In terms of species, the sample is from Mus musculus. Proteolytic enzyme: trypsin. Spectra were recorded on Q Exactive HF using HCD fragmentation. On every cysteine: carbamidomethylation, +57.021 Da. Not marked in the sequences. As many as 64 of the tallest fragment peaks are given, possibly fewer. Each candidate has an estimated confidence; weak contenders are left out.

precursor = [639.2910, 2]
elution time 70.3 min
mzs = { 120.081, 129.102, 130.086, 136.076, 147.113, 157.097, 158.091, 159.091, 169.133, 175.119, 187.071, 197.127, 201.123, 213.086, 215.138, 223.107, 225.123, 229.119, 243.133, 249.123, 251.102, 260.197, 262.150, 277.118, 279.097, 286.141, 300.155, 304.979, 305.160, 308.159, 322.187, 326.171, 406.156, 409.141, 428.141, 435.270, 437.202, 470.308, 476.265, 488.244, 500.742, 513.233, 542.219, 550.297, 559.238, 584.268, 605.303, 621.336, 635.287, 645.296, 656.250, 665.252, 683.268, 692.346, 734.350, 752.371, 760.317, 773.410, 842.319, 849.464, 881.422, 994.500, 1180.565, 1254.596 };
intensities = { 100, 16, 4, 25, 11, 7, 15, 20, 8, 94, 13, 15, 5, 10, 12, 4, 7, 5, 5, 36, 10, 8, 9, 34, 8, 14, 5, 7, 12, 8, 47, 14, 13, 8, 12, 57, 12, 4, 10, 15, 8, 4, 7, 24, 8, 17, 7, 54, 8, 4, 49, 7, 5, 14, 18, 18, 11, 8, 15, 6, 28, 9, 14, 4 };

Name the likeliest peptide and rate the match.
(pyro)-QLTEMGFPESR 99%

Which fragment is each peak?
imm. F (120.081); y1+ (175.119); a2+ (197.127); y1-NH3+ (158.091); y4+ (488.244); b3+ (326.171); b4-H2O+ (437.202); y2+ (262.150); b3-H2O+ (308.159); b2+ (225.123)

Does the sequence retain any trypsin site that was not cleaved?
It has none.